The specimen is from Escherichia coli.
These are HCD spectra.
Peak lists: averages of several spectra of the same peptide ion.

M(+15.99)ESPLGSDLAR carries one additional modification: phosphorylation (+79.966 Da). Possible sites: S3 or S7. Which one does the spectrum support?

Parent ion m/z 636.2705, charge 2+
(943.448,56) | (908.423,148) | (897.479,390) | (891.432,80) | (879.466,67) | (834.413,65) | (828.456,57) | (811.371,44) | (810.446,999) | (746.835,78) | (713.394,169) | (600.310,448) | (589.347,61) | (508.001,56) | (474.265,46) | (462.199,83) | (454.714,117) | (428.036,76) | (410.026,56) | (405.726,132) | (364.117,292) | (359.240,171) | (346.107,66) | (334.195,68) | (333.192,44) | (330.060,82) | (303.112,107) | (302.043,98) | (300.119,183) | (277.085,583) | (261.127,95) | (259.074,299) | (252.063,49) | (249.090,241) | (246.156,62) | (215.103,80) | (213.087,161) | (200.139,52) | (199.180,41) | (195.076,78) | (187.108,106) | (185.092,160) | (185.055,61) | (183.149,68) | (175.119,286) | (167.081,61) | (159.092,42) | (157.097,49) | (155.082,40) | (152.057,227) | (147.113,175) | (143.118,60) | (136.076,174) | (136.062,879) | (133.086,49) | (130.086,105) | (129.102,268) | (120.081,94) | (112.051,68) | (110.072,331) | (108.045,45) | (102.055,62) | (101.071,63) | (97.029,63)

The modification is assigned to S7: M(+15.99)ESPLGS(+79.97)DLAR. When tested against b3 at 364.117, y8(2+) at 454.714 and y8 at 908.423, the placement at S7 holds and the placement at S3 does not.

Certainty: 99%
Explained peaks: Imm-E = 102.055, int(SP-CO) = 157.097, int(SP-H2O) = 167.081, y1 = 175.119, int(SP) = 185.092, b2-CH4SO = 213.087, y2 = 246.156, a2 = 249.090, b2-H2O = 259.074, b2 = 277.085, b3-CH4SO = 300.119, b3-H2O = 346.107, y3 = 359.240, b3 = 364.117, y8-H3PO4(2+) = 405.726, y8(2+) = 454.714, y4 = 474.265, y6-H3PO4 = 600.310, y7-H3PO4 = 713.394, y8-H3PO4 = 810.446, y7 = 811.371, y9-H3PO4 = 897.479, y8 = 908.423